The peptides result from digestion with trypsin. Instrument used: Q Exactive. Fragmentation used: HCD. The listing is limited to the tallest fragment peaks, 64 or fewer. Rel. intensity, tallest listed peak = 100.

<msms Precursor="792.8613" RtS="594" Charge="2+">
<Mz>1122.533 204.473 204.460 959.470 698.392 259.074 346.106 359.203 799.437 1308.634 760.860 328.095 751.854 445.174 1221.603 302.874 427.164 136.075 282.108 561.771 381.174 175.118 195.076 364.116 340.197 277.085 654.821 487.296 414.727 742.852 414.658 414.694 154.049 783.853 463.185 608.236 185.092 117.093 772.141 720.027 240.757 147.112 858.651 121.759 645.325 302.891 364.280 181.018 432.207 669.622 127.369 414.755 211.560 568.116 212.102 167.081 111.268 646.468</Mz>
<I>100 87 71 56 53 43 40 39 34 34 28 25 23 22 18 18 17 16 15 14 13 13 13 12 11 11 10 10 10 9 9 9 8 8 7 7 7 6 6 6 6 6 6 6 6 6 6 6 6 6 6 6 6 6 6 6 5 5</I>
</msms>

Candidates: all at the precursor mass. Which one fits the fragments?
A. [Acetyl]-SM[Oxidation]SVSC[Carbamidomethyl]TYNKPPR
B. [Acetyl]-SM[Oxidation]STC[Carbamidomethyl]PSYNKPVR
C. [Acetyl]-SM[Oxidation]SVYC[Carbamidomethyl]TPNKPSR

[Acetyl]-SM[Oxidation]SVYC[Carbamidomethyl]TPNKPSR, candidate C.

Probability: 90%
Identified fragments:
immonium Y: 136.075
internal-PS-H2O: 167.081
y(1): 175.118
internal-PS: 185.092
internal-PN: 212.102
b(2)-H2O: 259.074
b(2): 277.085
internal-PNK: 340.197
b(3)-H2O: 346.106
y(3): 359.203
b(3): 364.116
b(4)-H2O: 445.174
b(4): 463.185
y(4): 487.296
y(9)++: 561.771
b(5)-H2O: 608.236
y(11)++: 654.821
y(6): 698.392
parent-CH4SO++: 760.860
parent-H2O++: 783.853
y(7): 799.437
y(8): 959.470
y(9): 1122.533
y(10): 1221.603
y(11): 1308.634